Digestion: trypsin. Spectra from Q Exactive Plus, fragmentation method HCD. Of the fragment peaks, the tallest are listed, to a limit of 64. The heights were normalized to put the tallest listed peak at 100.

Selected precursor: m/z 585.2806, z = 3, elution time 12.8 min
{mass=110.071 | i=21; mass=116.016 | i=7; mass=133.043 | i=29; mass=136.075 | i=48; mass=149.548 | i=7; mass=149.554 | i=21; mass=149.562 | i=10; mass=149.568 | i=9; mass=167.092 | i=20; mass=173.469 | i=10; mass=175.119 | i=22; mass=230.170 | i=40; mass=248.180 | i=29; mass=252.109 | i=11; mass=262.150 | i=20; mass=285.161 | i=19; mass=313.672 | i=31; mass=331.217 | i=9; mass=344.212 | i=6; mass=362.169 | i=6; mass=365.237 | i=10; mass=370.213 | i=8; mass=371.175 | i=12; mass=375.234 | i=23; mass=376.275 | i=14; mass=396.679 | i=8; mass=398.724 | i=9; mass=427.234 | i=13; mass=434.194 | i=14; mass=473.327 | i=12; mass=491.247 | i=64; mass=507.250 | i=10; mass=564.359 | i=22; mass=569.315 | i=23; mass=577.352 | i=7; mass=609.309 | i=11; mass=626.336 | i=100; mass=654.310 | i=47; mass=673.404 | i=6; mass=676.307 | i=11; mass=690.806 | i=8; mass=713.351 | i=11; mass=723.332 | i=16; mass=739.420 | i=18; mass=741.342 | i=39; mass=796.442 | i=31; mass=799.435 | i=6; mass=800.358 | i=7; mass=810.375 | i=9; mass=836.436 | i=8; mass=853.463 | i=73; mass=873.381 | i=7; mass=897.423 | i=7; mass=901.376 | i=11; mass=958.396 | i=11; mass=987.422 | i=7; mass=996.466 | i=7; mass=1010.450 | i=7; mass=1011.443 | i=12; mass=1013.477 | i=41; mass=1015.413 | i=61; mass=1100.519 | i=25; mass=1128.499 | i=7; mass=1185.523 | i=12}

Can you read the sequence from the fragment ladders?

The 3+ precursor ion, m/z 585.2806, has neutral mass 1752.820 Da.

From a start of water plus a proton (19.018), the y ions read from the C-terminal end:
y1 175.119: +156.101 = R
y2 262.150: +87.031 = S
y3 375.234: +113.084 = L/I
y4 569.315: +194.081 = H(+57.02)
y5 626.336: +57.021 = G
y6 739.420: +113.084 = L/I
y7 796.442: +57.022 = G
y8 853.463: +57.021 = G
y10 1100.519: +247.056 = a gap that fits C(+57.02) + S (order open)
Last y ion to whole peptide (MH+): 653.31 = an unresolved gap

b series, N-terminal residue first, counted from a proton (1.007):
b1 331.217: +330.210 = T with the terminal +229.16
b2 491.247: +160.030 = C(+57.02)
b3 654.310: +163.063 = Y
b4 741.342: +87.032 = S
b5 901.376: +160.034 = C(+57.02)
b6 958.396: +57.020 = G
b7 1015.413: +57.017 = G
b8 1128.499: +113.086 = L/I
b9 1185.523: +57.024 = G

The matched peptide reads (tmt)-TC(cam)YSC(cam)GGIGH(cam)LSR and has a calculated mass of 1752.824 Da. The mass differences alone cannot distinguish L from I.

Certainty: probable, 90%
Peaks accounted for:
y(1)	175.119
y(2)	262.150
y(3)	375.234
y(4)	569.315
y(4)++	285.161
y(5)	626.336
y(5)++	313.672
y(6)	739.420
y(6)++	370.213
y(7)	796.442
y(7)++	398.724
y(8)	853.463
y(8)++	427.234
y(9)++	507.250
y(10)	1100.519
b(1)	331.217
b(2)	491.247
b(3)	654.310
b(4)	741.342
b(5)	901.376
b(6)	958.396
b(7)	1015.413
b(8)	1128.499
b(9)	1185.523
y(5)-NH3	609.309
y(8)-NH3	836.436
y(9)-NH3	996.466
b(4)-H2O	723.332
a(4)	713.351
a(5)	873.381
a(7)	987.422
int. GH(cam)	252.109
imm(H)	110.071
imm(C(cam))	133.043
imm(Y)	136.075
tag ion	230.170